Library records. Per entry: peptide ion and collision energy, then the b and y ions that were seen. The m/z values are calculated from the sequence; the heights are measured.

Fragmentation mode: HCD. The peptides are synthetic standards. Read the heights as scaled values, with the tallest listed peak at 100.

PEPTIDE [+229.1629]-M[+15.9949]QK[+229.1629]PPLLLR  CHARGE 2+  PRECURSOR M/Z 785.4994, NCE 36
175.119 100 y1
288.203 11 y2
377.206 7 b1
401.287 7 y3
505.264 4 b2
533.371 9 y7++
585.359 6 b6++
597.400 20 y8++
611.424 7 y5
641.901 8 b7++
698.444 5 b8++
708.477 90 y6
862.522 12 b3
1065.735 15 y7
1193.793 27 y8
1282.796 4 b7

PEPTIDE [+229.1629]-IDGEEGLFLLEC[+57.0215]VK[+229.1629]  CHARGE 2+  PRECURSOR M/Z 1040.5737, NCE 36
343.254 41 b1
376.276 98 y1
458.281 100 b2
475.344 32 y2
515.303 11 b3
635.375 60 y3
644.345 39 b4
764.417 50 y4
773.388 41 b5
830.409 50 b6
877.501 51 y5
943.493 64 b7
990.586 40 y6
1090.562 71 b8
1137.654 39 y7
1203.646 55 b9
1250.738 9 y8
1307.760 28 y9
1316.730 30 b10
1436.802 11 y10
1445.773 20 b11
1605.803 12 b12
1622.866 23 y12
1704.872 3 b13
1737.893 10 y13

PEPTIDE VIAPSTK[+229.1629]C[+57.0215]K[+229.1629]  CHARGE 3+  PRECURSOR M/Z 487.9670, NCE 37
213.160 35 b2
284.197 3 b3
376.276 11 y1
447.286 12 y3++
497.810 33 y4++
536.306 16 y2
541.326 65 y5++
589.852 100 y6++
625.371 88 y7++
681.913 7 y8++

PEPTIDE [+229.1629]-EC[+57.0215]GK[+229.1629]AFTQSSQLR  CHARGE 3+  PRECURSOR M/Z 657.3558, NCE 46
175.119 100 y1
288.203 12 y2
359.213 31 b1
416.262 5 y3
467.265 27 b4++
502.784 35 b5++
503.294 22 y4
519.243 14 b2
576.318 24 b6++
590.326 15 y5
626.842 17 b7++
690.871 20 b8++
718.384 12 y6
734.387 9 b9++
777.903 4 b10++
806.427 5 y12++
819.432 23 y7
966.500 17 y8
1037.537 21 y9